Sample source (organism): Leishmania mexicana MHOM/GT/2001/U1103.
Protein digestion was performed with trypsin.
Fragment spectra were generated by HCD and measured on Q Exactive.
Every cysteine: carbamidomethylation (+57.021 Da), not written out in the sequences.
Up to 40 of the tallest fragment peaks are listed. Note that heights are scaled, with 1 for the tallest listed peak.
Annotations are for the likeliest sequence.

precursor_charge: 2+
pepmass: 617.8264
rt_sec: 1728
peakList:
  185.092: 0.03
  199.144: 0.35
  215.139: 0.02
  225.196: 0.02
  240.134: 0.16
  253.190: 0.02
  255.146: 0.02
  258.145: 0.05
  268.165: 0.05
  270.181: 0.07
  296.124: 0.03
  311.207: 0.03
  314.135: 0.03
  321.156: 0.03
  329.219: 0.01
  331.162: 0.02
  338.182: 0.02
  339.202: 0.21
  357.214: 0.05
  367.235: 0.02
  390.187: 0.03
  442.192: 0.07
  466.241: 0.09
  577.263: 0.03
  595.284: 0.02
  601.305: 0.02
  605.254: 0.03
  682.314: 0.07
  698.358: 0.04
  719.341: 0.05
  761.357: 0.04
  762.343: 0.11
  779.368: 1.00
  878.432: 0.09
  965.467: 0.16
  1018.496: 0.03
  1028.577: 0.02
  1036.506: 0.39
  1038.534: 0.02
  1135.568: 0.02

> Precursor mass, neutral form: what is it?
The expression (m/z − 1.00728) × 2 evaluates to 1233.638 Da.

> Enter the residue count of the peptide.
The peptide is 11 residues long.

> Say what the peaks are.
y6: 779.368
y9: 1036.506
b2: 199.144
b4-H2O: 339.202
int VAS-H2O: 240.134
y8: 965.467
y6-NH3: 762.343
y7: 878.432
y3: 466.241
b3: 270.181
y5: 682.314
int PSEQ: 442.192
b4: 357.214
int VAS: 258.145
y6-H2O: 761.357
int PSE-H2O: 296.124
y2-NH3: 321.156
y6++: 390.187
int PS: 185.092
int PSE: 314.135
int PSEQY: 605.254
y9-H2O: 1018.496
y4: 595.284
y2: 338.182
y10: 1135.568
a4: 329.219

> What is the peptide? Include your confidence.
- VVASVPSEQYR - 99%

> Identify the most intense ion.
The signal at m/z 779.368 corresponds to y6, namely the last 6 residues (PSEQYR), charge 1+.

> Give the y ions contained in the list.
y2, y3, y4, y5, y6, y7, y8, y9 and y10.

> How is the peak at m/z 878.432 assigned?
Peak at m/z 878.432, assigned y7: the last 7 residues (VPSEQYR), charge 1+.

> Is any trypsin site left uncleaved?
None present.